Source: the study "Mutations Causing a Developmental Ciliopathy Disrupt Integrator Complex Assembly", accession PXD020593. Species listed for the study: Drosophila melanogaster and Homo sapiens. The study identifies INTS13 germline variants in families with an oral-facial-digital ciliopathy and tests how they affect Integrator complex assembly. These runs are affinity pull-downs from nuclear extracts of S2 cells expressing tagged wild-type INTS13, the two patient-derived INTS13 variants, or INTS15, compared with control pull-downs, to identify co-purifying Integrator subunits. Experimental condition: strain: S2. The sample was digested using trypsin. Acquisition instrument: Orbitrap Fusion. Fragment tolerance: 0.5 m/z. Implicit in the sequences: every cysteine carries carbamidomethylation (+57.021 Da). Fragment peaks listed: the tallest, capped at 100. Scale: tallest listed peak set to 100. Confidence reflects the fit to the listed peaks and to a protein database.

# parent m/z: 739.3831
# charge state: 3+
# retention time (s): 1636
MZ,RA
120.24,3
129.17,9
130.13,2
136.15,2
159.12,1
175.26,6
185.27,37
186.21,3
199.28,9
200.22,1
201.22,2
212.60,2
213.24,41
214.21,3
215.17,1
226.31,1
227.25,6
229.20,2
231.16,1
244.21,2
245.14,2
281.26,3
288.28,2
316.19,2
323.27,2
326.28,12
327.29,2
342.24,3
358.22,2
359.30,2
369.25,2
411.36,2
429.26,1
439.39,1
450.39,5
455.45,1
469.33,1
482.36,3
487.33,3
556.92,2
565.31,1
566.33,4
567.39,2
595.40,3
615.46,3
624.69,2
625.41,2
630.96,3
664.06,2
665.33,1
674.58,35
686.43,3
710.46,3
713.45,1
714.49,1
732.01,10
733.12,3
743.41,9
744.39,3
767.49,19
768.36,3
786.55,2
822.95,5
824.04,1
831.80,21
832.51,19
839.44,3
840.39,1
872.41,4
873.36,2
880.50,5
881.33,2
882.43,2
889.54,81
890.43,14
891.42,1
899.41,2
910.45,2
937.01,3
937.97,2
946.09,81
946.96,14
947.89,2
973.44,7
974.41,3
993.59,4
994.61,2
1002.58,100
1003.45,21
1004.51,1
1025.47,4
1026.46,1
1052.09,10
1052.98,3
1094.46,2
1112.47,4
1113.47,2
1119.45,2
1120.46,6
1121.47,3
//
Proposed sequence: IVILDEADSMTEGAQQALRR - confident
Modifications: none; Formula: C92H158N28O33S; Theoretical neutral mass: 2215.1267 Da; Mass error: +0.4 ppm; Share of listed intensity explained: 61%; Bonds covered: 9 of 19; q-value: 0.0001; Protein match: Replication factor C subunit 2 (RfC4, P53034); Order taken from the database: S9-R19
Peak annotations: [(175.26, "y1"), (185.27, "a2"), (213.24, "b2"), (326.28, "b3"), (674.58, "y12 2+"), (732.01, "y13 2+"), (767.49, "y14 2+"), (831.80, "y15 2+"), (889.54, "y16 2+"), (946.09, "y17 2+"), (1002.58, "y18 2+"), (1052.09, "y19 2+")]